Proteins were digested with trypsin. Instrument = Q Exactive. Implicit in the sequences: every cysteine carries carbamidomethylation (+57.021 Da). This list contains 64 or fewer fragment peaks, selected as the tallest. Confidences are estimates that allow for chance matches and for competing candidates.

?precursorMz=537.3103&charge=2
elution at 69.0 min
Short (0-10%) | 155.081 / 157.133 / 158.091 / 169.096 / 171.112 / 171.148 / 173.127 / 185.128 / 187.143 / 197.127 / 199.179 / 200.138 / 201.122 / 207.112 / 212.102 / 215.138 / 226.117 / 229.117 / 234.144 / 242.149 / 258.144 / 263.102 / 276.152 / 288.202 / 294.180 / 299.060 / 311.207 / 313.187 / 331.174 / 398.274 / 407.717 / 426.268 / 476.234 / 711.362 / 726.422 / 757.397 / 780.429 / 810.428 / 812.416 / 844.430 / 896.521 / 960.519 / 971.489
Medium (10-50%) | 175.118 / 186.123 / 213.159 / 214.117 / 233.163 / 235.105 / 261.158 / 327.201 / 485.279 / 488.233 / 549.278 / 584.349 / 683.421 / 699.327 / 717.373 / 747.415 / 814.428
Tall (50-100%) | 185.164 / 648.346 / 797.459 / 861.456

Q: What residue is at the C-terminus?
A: It is arginine (R).

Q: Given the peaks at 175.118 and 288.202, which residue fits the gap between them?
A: A difference of 113.084 is observed; it matches leucine or isoleucine (L/I), residue mass 113.084.

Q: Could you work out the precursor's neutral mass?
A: With 1.00728 as the proton mass, (m/z − 1.00728) × 2 = 1072.606 Da.

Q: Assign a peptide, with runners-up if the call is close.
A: LVNVVNM(+15.99)IR
Conf.: 99%

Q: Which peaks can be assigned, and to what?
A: {"158.091": "y1-NH3", "175.118": "y1", "185.164": "a2", "186.123": "int(VN-CO)", "213.159": "b2", "214.117": "int(VN)", "288.202": "y2", "313.187": "int(VNV)", "327.201": "b3", "398.274": "a4", "426.268": "b4", "485.279": "y4-CH4SO", "549.278": "y4", "584.349": "y5-CH4SO", "648.346": "y5", "747.415": "y6", "797.459": "y7-CH4SO", "844.430": "y7-NH3", "861.456": "y7", "896.521": "y8-CH4SO", "960.519": "y8"}

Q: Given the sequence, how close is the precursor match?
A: Error in ppm: -0.2 (calculated m/z 537.3104).

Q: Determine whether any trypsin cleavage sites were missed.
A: No site was missed.